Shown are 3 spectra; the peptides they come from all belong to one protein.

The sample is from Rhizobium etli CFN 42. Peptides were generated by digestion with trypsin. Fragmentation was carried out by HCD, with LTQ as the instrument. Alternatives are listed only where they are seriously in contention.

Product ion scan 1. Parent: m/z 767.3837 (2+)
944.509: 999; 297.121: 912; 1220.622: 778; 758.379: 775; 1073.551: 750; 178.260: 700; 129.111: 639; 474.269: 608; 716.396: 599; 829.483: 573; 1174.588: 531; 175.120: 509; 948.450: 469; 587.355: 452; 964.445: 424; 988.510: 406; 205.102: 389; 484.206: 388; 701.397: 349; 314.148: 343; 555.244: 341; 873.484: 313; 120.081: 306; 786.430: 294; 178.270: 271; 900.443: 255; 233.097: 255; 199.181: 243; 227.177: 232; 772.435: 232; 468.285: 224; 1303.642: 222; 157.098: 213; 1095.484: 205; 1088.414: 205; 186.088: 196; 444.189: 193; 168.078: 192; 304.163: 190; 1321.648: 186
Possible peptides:
  QGQFEDIEIGIER [99%]
What each peak is: 175.120 y1 | 304.163 y2 | 474.269 y4 | 587.355 y5 | 716.396 y6 | 829.483 y7 | 944.509 y8 | 1073.551 y9 | 1220.622 y10 | 186.088 b2 | 314.148 b3 | 168.078 b2-H2O | 297.121 b3-NH3 | 444.189 b4-NH3 | 758.379 precursor-H2O^2 | 120.081 Imm-F
Probable second peptide in the scan: TMEWDTAAGDAVLR (2+), giving 233.097 b2 | 701.397 y7 | 772.435 y8 | 873.484 y9 | 988.510 y10 | 1174.588 y11 | 1303.642 y12

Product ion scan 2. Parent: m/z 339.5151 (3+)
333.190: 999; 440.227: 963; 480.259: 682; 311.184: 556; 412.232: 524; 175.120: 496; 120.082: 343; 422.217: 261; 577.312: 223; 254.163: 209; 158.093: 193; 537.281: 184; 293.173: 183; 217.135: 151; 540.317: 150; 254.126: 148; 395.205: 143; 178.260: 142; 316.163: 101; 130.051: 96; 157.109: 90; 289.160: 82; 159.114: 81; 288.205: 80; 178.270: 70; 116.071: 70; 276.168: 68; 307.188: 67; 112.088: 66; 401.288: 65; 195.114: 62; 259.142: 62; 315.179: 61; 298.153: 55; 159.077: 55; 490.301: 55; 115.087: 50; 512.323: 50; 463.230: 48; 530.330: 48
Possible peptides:
  RPGEPFGTR [99%]
What each peak is: 175.120 y1 | 276.168 y2 | 333.190 y3 | 480.259 y4 | 577.312 y5 | 289.160 y5^2 | 254.163 b2 | 311.184 b3 | 440.227 b4 | 537.281 b5 | 157.109 y1-H2O | 158.093 y1-NH3 | 259.142 y2-NH3 | 315.179 y3-H2O | 316.163 y3-NH3 | 463.230 y4-NH3 | 293.173 b3-H2O | 422.217 b4-H2O | 412.232 a4 | 159.077 internal GT | 112.088 Imm-R-NH3 | 120.082 Imm-F

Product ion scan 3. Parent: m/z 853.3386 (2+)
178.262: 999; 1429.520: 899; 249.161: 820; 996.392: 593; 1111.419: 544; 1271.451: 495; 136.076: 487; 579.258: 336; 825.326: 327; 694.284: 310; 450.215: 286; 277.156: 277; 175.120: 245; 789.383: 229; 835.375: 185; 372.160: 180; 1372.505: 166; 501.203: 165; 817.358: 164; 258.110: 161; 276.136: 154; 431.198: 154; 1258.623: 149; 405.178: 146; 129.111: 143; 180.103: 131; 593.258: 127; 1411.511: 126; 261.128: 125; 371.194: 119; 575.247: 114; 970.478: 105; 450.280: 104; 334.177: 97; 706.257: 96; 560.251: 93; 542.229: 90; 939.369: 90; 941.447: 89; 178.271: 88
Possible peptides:
  YLGTC[+57.0215]DGNMDEGSMR [99%]
What each peak is: 175.120 y1 | 450.215 y4 | 579.258 y5 | 694.284 y6 | 825.326 y7 | 939.369 y8 | 996.392 y9 | 1111.419 y10 | 1271.451 y11 | 1372.505 y12 | 1429.520 y13 | 277.156 b2 | 334.177 b3 | 1411.511 y13-H2O | 706.257 y13-H2O^2 | 249.161 a2 | 136.076 Imm-Y

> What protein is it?
Aspartyl/glutamyl-tRNA(Asn/Gln) amidotransferase subunit B (gatB, Q2K933).

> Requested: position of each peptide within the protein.
QGQFEDIEIGIER (133-145), YLGTCDGNMDEGSMR (203-217), RPGEPFGTR (226-234).

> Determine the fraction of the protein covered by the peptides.
The protein has 500 residues and they cover 37 of them (7%).